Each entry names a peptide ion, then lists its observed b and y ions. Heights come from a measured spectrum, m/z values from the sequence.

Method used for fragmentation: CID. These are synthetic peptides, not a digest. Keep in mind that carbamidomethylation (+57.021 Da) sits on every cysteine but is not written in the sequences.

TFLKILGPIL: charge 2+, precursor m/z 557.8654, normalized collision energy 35
m/z 245.186 (2) = y2
m/z 249.123 (23) = b2
m/z 342.239 (7) = y3
m/z 362.207 (8) = b3
m/z 399.260 (69) = y4
m/z 433.807 (3) = y8++
m/z 435.776 (27) = b8++
m/z 490.302 (5) = b4
m/z 492.318 (49) = b9++
m/z 507.342 (3) = y9++
m/z 512.344 (10) = y5
m/z 603.386 (10) = b5
m/z 625.428 (5) = y6
m/z 716.471 (100) = b6
m/z 753.523 (20) = y7
m/z 773.492 (15) = b7
m/z 866.607 (65) = y8
m/z 870.545 (3) = b8
m/z 983.629 (8) = b9

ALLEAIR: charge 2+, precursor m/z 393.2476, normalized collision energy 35
m/z 175.119 (4) = y1
m/z 185.128 (34) = b2
m/z 288.203 (5) = y2
m/z 298.213 (14) = b3
m/z 301.187 (24) = y5++
m/z 357.729 (4) = y6++
m/z 359.240 (10) = y3
m/z 427.255 (6) = b4
m/z 488.283 (30) = y4
m/z 498.292 (4) = b5
m/z 601.367 (100) = y5
m/z 611.376 (3) = b6

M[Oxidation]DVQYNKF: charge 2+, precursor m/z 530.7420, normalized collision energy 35
m/z 166.086 (22) = y1
m/z 263.070 (52) = b2
m/z 286.147 (2) = y4++
m/z 294.181 (38) = y2
m/z 350.177 (4) = y5++
m/z 362.138 (100) = b3
m/z 399.711 (7) = y6++
m/z 408.224 (50) = y3
m/z 448.203 (48) = b7++
m/z 457.224 (12) = y7++
m/z 490.197 (90) = b4
m/z 571.287 (84) = y4
m/z 653.260 (46) = b5
m/z 699.346 (85) = y5
m/z 767.303 (50) = b6
m/z 798.414 (43) = y6
m/z 895.398 (30) = b7
m/z 913.441 (9) = y7

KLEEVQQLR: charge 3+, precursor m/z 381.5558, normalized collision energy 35
m/z 175.119 (8) = y1
m/z 208.634 (4) = y3++
m/z 242.186 (4) = b2
m/z 250.639 (5) = b4++
m/z 272.664 (34) = y4++
m/z 288.203 (22) = y2
m/z 300.174 (25) = b5++
m/z 322.198 (7) = y5++
m/z 364.203 (66) = b6++
m/z 371.229 (8) = b3
m/z 416.262 (100) = y3
m/z 428.232 (12) = b7++
m/z 451.241 (5) = y7++
m/z 484.774 (3) = b8++
m/z 500.271 (51) = b4
m/z 507.783 (4) = y8++
m/z 544.320 (47) = y4
m/z 599.340 (43) = b5
m/z 727.398 (4) = b6

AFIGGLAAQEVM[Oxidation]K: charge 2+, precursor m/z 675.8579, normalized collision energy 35
m/z 219.113 (6) = b2
m/z 294.148 (11) = y2
m/z 332.197 (6) = b3
m/z 361.181 (3) = y6++
m/z 389.218 (5) = b4
m/z 393.217 (13) = y3
m/z 446.240 (12) = b5
m/z 453.242 (1) = y8++
m/z 481.752 (3) = y9++
m/z 510.263 (10) = y10++
m/z 522.259 (37) = y4
m/z 559.324 (42) = b6
m/z 566.805 (81) = y11++
m/z 630.361 (55) = b7
m/z 640.339 (11) = y12++
m/z 650.318 (46) = y5
m/z 701.398 (30) = b8
m/z 721.355 (82) = y6
m/z 792.392 (100) = y7
m/z 829.457 (27) = b9
m/z 905.476 (16) = y8
m/z 958.499 (16) = b10
m/z 962.498 (29) = y9
m/z 1019.519 (62) = y10
m/z 1057.568 (15) = b11
m/z 1132.603 (11) = y11
m/z 1204.603 (24) = b12

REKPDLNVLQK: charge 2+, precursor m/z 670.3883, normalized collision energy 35
m/z 275.171 (9) = y2
m/z 286.151 (9) = b2
m/z 301.187 (6) = y5++
m/z 388.255 (15) = y3
m/z 414.246 (15) = b3
m/z 415.243 (6) = y7++
m/z 427.230 (6) = b7++
m/z 463.769 (6) = y8++
m/z 476.764 (12) = b8++
m/z 487.324 (9) = y4
m/z 511.299 (6) = b4
m/z 527.816 (9) = y9++
m/z 533.306 (21) = b9++
m/z 592.338 (15) = y10++
m/z 597.336 (58) = b10++
m/z 601.367 (45) = y5
m/z 626.326 (100) = b5
m/z 714.451 (52) = y6
m/z 739.410 (12) = b6
m/z 853.453 (21) = b7
m/z 926.531 (18) = y8
m/z 952.521 (33) = b8
m/z 1054.625 (6) = y9
m/z 1065.605 (64) = b9
m/z 1183.668 (9) = y10
m/z 1193.664 (21) = b10

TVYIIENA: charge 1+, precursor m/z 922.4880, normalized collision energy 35
m/z 333.140 (3) = y3
m/z 364.187 (35) = b3
m/z 446.225 (26) = y4
m/z 477.271 (76) = b4
m/z 559.309 (20) = y5
m/z 590.355 (91) = b5
m/z 719.397 (100) = b6
m/z 722.372 (69) = y6
m/z 833.440 (65) = b7

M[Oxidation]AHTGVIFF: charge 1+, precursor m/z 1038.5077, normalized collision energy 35
m/z 356.139 (4) = b3
m/z 457.186 (10) = b4
m/z 514.208 (6) = b5
m/z 582.329 (1) = y5
m/z 613.276 (58) = b6
m/z 683.376 (6) = y6
m/z 726.360 (96) = b7
m/z 820.435 (78) = y7
m/z 873.429 (100) = b8
m/z 891.472 (7) = y8

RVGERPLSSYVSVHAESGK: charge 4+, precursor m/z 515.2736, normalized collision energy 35
m/z 272.140 (2) = y8+++
m/z 291.166 (11) = y3
m/z 299.675 (5) = b5++
m/z 305.163 (1) = y9+++
m/z 313.198 (1) = b3
m/z 314.656 (33) = y6++
m/z 328.186 (1) = b9+++
m/z 359.517 (1) = y10+++
m/z 364.190 (5) = y7++
m/z 404.743 (3) = b7++
m/z 407.706 (8) = y8++
m/z 415.563 (1) = b11+++
m/z 417.539 (2) = y12+++
m/z 420.209 (8) = y4
m/z 442.241 (4) = b4
m/z 444.574 (9) = b12+++
m/z 448.259 (4) = b8++
m/z 455.233 (4) = y13+++
m/z 457.241 (5) = y9++
m/z 477.597 (5) = b13+++
m/z 487.584 (10) = y14+++
m/z 491.246 (48) = y5
m/z 523.283 (21) = b14+++
m/z 538.772 (5) = y10++
m/z 546.962 (22) = b15+++
m/z 573.307 (47) = b10++
m/z 582.288 (5) = y11++
m/z 589.976 (43) = b16+++
m/z 598.342 (5) = b5
m/z 601.639 (5) = y17+++
m/z 618.987 (17) = b17+++
m/z 622.841 (18) = b11++
m/z 625.804 (8) = y12++
m/z 628.305 (34) = y6
m/z 634.662 (5) = y18+++
m/z 637.994 (25) = b18+++
m/z 666.357 (54) = b12++
m/z 682.346 (2) = y13++
m/z 695.395 (1) = b6
m/z 715.891 (100) = b13++
m/z 727.373 (4) = y7
m/z 730.873 (7) = y14++
m/z 784.421 (6) = b14++
m/z 814.405 (11) = y8
m/z 819.939 (1) = b15++
m/z 913.474 (1) = y9

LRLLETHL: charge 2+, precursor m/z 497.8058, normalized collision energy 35
m/z 269.161 (15) = y2
m/z 270.192 (6) = b2
m/z 363.729 (1) = b6++
m/z 370.208 (31) = y3
m/z 383.277 (5) = b3
m/z 432.259 (100) = b7++
m/z 441.264 (89) = y7++
m/z 612.335 (3) = y5
m/z 625.403 (63) = b5
m/z 725.419 (8) = y6
m/z 726.451 (52) = b6
m/z 863.510 (7) = b7
m/z 881.520 (2) = y7